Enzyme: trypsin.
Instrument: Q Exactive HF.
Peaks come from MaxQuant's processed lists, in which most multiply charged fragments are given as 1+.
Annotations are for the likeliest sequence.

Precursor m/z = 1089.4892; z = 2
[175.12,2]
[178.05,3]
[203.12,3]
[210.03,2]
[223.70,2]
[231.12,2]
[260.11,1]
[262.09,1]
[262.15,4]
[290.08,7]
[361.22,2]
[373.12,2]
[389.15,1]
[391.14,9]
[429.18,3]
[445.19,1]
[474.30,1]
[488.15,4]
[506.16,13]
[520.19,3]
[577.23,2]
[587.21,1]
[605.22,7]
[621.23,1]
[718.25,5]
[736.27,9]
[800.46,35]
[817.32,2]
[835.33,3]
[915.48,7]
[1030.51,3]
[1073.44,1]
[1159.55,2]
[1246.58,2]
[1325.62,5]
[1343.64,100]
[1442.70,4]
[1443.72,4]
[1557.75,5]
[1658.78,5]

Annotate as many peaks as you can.
175.12 → y(1)
262.15 → y(2)
361.22 → y(3)
474.30 → y(4)
800.46 → y(7)
915.48 → y(8)
1030.51 → y(9)
1159.55 → y(10)
1246.58 → y(11)
1343.64 → y(12)
1442.70 → y(13)
1557.75 → y(14)
1658.78 → y(15)
231.12 → b(2)
391.14 → b(3)
520.19 → b(4)
621.23 → b(5)
736.27 → b(6)
835.33 → b(7)
1325.62 → y(12)-H2O
718.25 → b(6)-H2O
817.32 → b(7)-H2O
203.12 → a(2)
260.11 → internal VC(cam)
262.09 → internal C(cam)E-CO
290.08 → internal C(cam)E
389.15 → internal VC(cam)E
445.19 → internal ETDV
506.16 → internal C(cam)ETD

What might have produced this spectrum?
MVC(cam)ETDVPSEDDPTQLVSR [very strong, 99%]

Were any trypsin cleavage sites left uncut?
Missed sites: 0.